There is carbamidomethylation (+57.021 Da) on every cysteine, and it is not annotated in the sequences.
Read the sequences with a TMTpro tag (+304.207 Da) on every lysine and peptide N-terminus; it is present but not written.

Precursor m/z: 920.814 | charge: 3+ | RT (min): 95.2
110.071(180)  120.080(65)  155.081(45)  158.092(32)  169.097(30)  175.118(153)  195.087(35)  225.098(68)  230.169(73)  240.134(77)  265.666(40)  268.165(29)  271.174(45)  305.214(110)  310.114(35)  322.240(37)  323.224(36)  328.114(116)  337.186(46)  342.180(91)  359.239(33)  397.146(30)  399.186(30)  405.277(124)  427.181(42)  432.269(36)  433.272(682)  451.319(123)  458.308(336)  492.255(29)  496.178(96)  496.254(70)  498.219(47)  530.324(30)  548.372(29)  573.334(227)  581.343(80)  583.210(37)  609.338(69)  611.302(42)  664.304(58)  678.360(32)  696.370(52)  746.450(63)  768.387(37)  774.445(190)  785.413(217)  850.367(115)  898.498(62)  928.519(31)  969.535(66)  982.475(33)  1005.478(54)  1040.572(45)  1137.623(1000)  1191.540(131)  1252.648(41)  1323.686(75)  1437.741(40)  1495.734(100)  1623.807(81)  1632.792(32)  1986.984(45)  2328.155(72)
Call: QPPFPGLSHGDADPAALPDDVALR
Est. probability: 99%
Elemental formula: C117[13C]7H191N31[15N]2O38; Calculated mass: 2759.4203 Da; Share of listed intensity explained: 82%; Backbone bonds with an ion: 17 of 23; Measured neutral mass: 2759.420 Da; Residues the ladder does not order: P3-F4, P5-G6, L7-S8, G10-D11, P18-D19, A22-L23
Identified fragments: 1137.623 = y11 | 433.272 = b1 | 458.308 = y4 | 573.334 = y5 | 785.413 = y7 | 774.445 = b4 | 110.071 = immonium H | 175.118 = y1 | 405.277 = a1 | 328.114 = PDD internal | 305.214 = whole tag | 1495.734 = y15 | 342.180 = PPF internal | 1623.807 = b13 | 240.134 = PAA internal | 1323.686 = y13 | 2328.155 = y23 | 496.254 = PPFPG internal | 609.338 = PPFPGL internal | 225.098 = SH internal | 969.535 = y9 | 120.080 = immonium F | 746.450 = a4 | 898.498 = y8 | 498.219 = PDDVA internal | 155.081 = PG internal | 1986.984 = y20 | 271.174 = y2-NH3 | 1040.572 = y10 | 427.181 = PDDV internal | 611.302 = PDDVAL internal | 1252.648 = y12 | 1437.741 = b11 | 768.387 = y7-NH3 | 310.114 = HGD internal | 195.087 = HG internal | 359.239 = y3 | 1632.792 = y16 | 158.092 = y1-NH3 | 928.519 = b6 | 397.146 = SHGD internal | 530.324 = b2 | 169.097 = PA internal | 492.255 = PGLSH internal | 268.165 = PGL internal

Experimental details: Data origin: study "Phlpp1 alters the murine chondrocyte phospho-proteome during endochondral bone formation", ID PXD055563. Sample source (organism): Mus musculus. Sample conditions: material: chondrocytes; extract: total protein (unenriched); fraction: 10. enzyme=trypsin. The measurements were made on Orbitrap Fusion Lumos.